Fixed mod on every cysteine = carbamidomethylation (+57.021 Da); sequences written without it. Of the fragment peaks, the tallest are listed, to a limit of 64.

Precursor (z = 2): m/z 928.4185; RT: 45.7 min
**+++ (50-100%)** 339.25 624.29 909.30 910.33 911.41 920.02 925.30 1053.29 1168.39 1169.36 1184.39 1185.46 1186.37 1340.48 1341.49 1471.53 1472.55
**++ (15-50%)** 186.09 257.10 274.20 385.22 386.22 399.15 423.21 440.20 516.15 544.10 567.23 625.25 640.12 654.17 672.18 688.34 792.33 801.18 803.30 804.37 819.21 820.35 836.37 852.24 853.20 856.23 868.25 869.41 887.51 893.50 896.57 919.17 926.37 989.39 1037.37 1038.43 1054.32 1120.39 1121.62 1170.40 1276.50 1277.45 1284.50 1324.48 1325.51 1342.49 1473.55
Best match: AGGAQMGVMQGPM[+15.9949]GPMGPR[+10.0083]
Chance of being right: 0.30
Also possible: AGGAQMGVMQGP[+15.9949]MGPMGPR[+10.0083] - 0.30; AGGAQMGVM[+15.9949]QGPMGPMGPR[+10.0083] - 0.30
The site of the modification is ambiguous.
Peak annotations under the best match:
y_11: 1184.39
y_9: 925.30
y_13: 1340.48
y_13 isotope: 1341.49
y_11 isotope: 1185.46
y_14 isotope: 1472.55
y_6: 624.29
y_14: 1471.53
y_10: 1053.29
y_3: 339.25
y_9 isotope: 926.37
b_8: 672.18
b_6: 516.15
y_8: 868.25
b_4: 257.10
y_10 isotope: 1054.32
y_5: 567.23
b_9: 803.30
b_3: 186.09
y_6 isotope: 625.25
y_8 isotope: 869.41
prec-H2O^2: 919.17
b_8-H2O: 654.17

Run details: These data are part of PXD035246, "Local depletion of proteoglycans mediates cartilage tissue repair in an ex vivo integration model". Organism(s): Sus scrofa domesticus. Sample details: material: articular cartilage explant; medium: SILAC DMEM with 10% dialyzed FBS, heavy arginine and lysine. Peptides were produced with trypsin as the protease. Instrument: Orbitrap Fusion Lumos (fragmentation by HCD). Fragment m/z values are accurate only to about 0.5.